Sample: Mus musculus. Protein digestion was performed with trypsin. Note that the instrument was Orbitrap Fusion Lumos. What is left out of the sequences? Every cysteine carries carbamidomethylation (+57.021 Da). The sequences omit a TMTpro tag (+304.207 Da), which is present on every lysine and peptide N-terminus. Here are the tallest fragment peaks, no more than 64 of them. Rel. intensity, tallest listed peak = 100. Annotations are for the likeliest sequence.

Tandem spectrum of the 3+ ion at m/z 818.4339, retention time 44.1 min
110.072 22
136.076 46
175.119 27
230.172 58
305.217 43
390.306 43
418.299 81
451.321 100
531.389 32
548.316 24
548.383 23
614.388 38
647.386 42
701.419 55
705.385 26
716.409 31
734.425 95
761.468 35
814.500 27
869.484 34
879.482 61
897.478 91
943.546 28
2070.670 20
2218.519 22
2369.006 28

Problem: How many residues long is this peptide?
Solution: 16 amino acid residues.

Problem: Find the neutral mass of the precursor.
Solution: 2452.280 Da, which is the difference m/z − 1.00728 multiplied by 3.

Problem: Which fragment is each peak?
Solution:
mz,ion
136.076,imm. Y
305.217,cleaved tag
451.321,y1+
548.316,b2+
614.388,y2+
647.386,b3+
701.419,y3+
716.409,b4-H2O+
734.425,b4+
814.500,y4+
869.484,a5+
879.482,b5-H2O+
897.478,b5+
943.546,y5+

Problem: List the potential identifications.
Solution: GWVSYPTSEQAELSYK [99%]